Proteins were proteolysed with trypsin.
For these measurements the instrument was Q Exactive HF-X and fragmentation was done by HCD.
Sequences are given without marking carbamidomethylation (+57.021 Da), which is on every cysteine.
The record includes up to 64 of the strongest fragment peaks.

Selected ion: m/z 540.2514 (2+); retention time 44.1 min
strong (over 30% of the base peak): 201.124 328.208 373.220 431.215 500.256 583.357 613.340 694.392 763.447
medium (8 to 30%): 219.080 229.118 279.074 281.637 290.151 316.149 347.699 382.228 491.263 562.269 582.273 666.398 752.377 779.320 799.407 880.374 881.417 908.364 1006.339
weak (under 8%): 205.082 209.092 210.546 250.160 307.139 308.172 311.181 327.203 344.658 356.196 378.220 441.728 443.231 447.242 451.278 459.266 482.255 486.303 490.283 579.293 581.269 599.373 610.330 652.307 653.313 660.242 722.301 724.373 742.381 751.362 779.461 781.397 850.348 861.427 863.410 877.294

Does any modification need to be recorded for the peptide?
Yes, the peptide has oxidation on M1 and phosphorylation on T4.

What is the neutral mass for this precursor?
A neutral mass of 1078.488 Da follows from (m/z − 1.00728) × 2.

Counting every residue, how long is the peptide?
Length: 9 residues.

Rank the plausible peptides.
{"M[+15.9949]APT[+79.9663]PIPTR": "confident"}

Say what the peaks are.
219.08 → b2
356.20 → y3-NH3
373.22 → y3
382.23 → y7-H3PO4++
431.22 → y7++
486.30 → y4
491.26 → p-H3PO4++
583.36 → y5
666.40 → y6-H3PO4
763.45 → y7-H3PO4
861.43 → y7